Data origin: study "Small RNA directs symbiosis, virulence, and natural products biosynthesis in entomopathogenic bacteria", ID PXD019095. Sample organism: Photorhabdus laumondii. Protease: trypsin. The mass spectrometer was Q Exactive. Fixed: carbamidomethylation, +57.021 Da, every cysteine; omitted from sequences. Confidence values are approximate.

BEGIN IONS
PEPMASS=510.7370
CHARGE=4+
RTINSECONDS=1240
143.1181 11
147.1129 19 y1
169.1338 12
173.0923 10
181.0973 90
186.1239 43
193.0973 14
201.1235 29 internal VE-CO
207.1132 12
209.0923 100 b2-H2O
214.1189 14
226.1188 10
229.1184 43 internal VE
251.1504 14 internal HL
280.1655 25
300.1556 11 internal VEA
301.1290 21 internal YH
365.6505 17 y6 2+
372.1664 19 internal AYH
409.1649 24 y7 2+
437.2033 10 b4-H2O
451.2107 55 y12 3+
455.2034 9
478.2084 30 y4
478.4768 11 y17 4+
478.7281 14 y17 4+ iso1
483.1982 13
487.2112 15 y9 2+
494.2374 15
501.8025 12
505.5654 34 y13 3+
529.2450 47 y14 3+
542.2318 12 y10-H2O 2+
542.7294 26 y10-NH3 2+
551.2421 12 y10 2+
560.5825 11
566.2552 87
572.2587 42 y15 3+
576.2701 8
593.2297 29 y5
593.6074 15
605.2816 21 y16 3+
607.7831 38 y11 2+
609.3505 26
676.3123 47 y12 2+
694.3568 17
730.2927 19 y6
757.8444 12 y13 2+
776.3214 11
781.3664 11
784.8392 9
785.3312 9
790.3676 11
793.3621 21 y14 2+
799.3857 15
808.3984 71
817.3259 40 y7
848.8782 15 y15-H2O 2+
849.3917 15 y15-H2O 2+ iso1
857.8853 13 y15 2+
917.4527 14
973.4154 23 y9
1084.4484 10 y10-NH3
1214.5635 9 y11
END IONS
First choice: EPVEAYHLQGVSHDCGNK (99%)
Molecular formula: C86H130N26O30S
Theoretical neutral mass: 2038.9167 Da
Error: +1.1 ppm
Explained intensity: 60%
Bonds covered: 14 of 17
Protein match: UTP--glucose-1-phosphate uridylyltransferase (galU, A0A6L9JS30)
Protein positions: 279-296
Measured neutral mass: 2038.919 Da
Residues the ladder does not order: G10-V11, C15-N17